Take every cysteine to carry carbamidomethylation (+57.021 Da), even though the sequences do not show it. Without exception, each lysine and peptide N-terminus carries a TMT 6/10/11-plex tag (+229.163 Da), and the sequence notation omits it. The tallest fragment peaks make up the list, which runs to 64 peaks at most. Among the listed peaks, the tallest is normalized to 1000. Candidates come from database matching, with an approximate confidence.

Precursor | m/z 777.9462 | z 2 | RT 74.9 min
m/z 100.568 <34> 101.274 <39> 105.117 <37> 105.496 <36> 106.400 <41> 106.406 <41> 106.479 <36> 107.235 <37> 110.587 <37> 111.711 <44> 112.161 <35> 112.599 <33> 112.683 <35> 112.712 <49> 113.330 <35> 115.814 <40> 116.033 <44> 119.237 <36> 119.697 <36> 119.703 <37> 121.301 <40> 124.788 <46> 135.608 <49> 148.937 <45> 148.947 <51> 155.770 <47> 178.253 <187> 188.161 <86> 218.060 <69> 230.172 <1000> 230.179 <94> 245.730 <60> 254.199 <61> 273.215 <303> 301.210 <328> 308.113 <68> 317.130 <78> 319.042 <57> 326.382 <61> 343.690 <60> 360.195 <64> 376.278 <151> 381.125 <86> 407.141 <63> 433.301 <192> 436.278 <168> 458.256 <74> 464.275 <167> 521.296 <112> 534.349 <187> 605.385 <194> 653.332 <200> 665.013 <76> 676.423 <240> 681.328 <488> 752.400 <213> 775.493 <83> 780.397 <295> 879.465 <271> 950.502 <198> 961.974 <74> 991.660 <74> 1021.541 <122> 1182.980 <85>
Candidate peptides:
* AYGCVVAATGK, probability 99%
Modifications: only the fixed ones; Calculated mass: 1553.8641 Da; Explained intensity: 69%; Cleavages seen: 10 of 10; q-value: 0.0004; Species: Desulfitobacterium hafniense; Observed mass: 1553.878 Da
Marked peaks: 218.06: int(GC) | 230.17: tag ion | 273.22: a1 | 301.21: b1 | 317.13: int(GCV) | 376.28: y1 | 381.13: int(YGC) | 433.30: y2 | 436.28: a2 | 464.28: b2 | 521.30: b3 | 534.35: y3 | 605.39: y4 | 653.33: a4 | 676.42: y5 | 681.33: b4 | 752.40: a5 | 775.49: y6 | 780.40: b5 | 879.47: b6 | 950.50: b7 | 1021.54: b8

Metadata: The sample was obtained from Desulfitobacterium hafniense DCB-2. Conditions of this sample: strain: DCB-2; material: cells; extract: OFF-Gel peptide fraction; fraction: 12. Proteolysis was carried out with trypsin. Recorded with HCD fragmentation (instrument: Orbitrap Fusion Lumos).